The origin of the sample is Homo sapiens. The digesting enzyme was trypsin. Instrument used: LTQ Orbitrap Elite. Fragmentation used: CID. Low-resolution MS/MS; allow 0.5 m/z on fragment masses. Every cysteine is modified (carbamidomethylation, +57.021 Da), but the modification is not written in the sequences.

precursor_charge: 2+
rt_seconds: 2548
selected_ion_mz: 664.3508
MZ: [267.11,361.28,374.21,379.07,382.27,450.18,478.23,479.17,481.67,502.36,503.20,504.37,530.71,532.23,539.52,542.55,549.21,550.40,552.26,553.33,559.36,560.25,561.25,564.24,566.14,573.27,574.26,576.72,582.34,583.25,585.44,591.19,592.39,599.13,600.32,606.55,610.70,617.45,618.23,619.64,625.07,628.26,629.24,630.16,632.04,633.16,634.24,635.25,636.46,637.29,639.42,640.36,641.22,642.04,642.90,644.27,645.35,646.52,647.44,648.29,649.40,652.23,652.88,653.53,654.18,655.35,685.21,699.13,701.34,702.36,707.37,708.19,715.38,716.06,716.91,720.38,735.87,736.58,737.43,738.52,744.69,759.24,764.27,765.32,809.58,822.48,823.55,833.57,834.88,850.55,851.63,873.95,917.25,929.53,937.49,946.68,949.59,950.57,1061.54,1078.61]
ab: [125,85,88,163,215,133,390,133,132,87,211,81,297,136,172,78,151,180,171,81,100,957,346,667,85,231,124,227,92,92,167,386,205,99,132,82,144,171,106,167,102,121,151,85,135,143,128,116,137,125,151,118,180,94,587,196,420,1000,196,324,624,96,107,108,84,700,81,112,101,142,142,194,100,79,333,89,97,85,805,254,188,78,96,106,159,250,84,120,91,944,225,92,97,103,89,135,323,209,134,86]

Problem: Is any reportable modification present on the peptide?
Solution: Yes, modified as follows: a heavy SILAC label on K12.

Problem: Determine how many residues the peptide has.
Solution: A total of 12 residues.

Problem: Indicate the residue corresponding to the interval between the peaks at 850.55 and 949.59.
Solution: The step is 99.04; valine (V) has residue mass 99.07 and matches it.

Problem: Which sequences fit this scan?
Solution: YSQVLANGLDNK[Label:13C(6)] 99%

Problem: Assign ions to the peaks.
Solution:
y8: 850.55
y7: 737.43
prec-H2O 2+: 655.35
b6-NH3: 645.35
b4: 478.23
y9: 949.59
y7 M+1: 738.52
b5-H2O: 573.27
y8 M+1: 851.63
y3: 382.27
y9 M+1: 950.57
y10 2+: 539.52
y5: 552.26
b10: 1061.54
b4 M+1: 479.17
b9-NH3: 929.53
y7-NH3: 720.38
b3-H2O: 361.28
y5 M+1: 553.33
b7-NH3: 759.24